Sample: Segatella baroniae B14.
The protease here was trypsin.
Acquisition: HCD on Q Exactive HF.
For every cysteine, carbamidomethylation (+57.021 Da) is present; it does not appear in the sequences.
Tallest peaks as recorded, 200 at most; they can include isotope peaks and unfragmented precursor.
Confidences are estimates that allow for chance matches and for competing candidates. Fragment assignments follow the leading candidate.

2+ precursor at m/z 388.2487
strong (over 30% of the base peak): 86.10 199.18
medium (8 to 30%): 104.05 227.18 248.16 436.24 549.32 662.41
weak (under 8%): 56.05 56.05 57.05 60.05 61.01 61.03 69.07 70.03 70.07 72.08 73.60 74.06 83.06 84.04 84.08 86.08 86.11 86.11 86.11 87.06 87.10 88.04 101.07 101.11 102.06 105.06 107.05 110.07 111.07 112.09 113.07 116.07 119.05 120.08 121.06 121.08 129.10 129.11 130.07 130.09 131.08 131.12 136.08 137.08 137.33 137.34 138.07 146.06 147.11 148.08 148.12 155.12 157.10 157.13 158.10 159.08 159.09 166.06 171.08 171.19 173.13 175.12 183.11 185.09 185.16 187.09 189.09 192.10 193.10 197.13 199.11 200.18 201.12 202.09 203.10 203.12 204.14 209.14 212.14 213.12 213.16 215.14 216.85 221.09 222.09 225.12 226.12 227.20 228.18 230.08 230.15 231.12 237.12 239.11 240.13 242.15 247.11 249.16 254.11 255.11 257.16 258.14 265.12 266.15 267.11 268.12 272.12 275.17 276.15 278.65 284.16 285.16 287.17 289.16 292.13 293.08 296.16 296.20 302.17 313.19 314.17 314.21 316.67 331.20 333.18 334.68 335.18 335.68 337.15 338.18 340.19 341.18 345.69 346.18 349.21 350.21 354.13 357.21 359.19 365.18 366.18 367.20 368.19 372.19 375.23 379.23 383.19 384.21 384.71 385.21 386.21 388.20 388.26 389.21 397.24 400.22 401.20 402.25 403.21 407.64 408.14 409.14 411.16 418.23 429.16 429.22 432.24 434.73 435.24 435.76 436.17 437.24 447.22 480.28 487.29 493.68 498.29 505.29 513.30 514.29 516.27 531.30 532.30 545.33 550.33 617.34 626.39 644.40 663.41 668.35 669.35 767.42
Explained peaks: 147.11 -> y1, 248.16 -> y2, 349.21 -> y3, 436.24 -> y4, 549.32 -> y5, 275.17 -> y5++, 662.41 -> y6, 227.18 -> b2, 129.10 -> y1-H2O, 130.09 -> y1-NH3, 230.15 -> y2-H2O, 331.20 -> y3-H2O, 418.23 -> y4-H2O, 644.40 -> y6-H2O, 199.18 -> a2, 171.08 -> int. ST-H2O, 173.13 -> int. LS-CO, 183.11 -> int. LS-H2O, 185.09 -> int. TT-H2O, 189.09 -> int. ST, 201.12 -> int. LS, 203.10 -> int. TT, 284.16 -> int. LST-H2O, 296.20 -> int. LLS-H2O, 302.17 -> int. LST, 314.21 -> int. LLS, 60.05 -> S immonium, 74.06 -> T immonium, 84.08 -> K-NH3 immonium, 86.10 -> L/I immonium, 101.11 -> K immonium, 148.12 -> y1 iso1, 200.18 -> a2 iso1, 228.18 -> b2 iso1, 249.16 -> y2 iso1, 285.16 -> int. LST-H2O iso1, 350.21 -> y3 iso1, 437.24 -> y4 iso1, 550.33 -> y5 iso1, 663.41 -> y6 iso1
Best match: ILLSTTK
Estimated confidence: 0.99
Other contenders: none close
Elemental formula: C35H66N8O11; Precursor mass error: -2.9 ppm; Explained intensity: 64%; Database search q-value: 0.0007; Protein: Hydrolase of alpha-beta family (PBR_0987, D8DXD9); Protein positions: 254-260